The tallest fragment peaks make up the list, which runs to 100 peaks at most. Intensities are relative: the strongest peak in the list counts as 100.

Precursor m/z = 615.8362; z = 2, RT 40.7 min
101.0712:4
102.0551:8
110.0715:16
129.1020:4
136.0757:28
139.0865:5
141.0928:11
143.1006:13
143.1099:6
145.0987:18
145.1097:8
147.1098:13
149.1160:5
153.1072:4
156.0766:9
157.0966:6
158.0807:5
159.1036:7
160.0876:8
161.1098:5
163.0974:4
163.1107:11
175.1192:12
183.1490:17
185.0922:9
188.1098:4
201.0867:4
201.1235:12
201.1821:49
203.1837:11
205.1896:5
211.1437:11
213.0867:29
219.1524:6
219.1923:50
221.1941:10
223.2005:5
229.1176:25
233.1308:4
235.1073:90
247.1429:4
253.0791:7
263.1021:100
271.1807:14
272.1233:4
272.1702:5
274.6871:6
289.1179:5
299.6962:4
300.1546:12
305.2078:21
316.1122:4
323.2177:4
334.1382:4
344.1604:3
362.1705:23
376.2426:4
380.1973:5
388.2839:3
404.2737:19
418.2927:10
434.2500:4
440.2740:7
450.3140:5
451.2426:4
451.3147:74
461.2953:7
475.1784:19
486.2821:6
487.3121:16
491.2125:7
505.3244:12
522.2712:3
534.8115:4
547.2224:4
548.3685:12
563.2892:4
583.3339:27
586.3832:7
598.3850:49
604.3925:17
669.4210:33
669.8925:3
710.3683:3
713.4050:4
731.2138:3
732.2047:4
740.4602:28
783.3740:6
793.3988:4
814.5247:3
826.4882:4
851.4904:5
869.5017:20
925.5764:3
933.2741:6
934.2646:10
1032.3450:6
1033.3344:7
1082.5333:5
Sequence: DFVEAAFK[iTRAQ8plex]
Match confidence: firm, 99%
Mods: an iTRAQ 8-plex tag on K8 | Molecular formula: C51[13C]7H87N12[15N]O16 | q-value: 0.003 | Species: Penaeus vannamei | Measured neutral mass: 1229.658 Da | Order not shown by the fragments: D1-F2
Labelled peaks:
m/z 451.31: y1
m/z 598.39: y2
m/z 669.42: y3
m/z 740.46: y4
m/z 869.50: y5
m/z 263.10: b2
m/z 362.17: b3
m/z 491.21: b4
m/z 851.49: y5-H2O
m/z 344.16: b3-H2O
m/z 235.11: a2
m/z 272.12: internal EAA
m/z 300.15: internal VEA
m/z 102.06: imm E

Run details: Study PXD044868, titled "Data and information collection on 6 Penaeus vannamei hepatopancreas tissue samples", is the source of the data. The sample was sourced from Penaeus vannamei. Conditions of this sample: material: hepatopancreas; treatment: white spot syndrome virus infection; time: 12 h post infection. Protease used: trypsin. MS used: Q Exactive HF.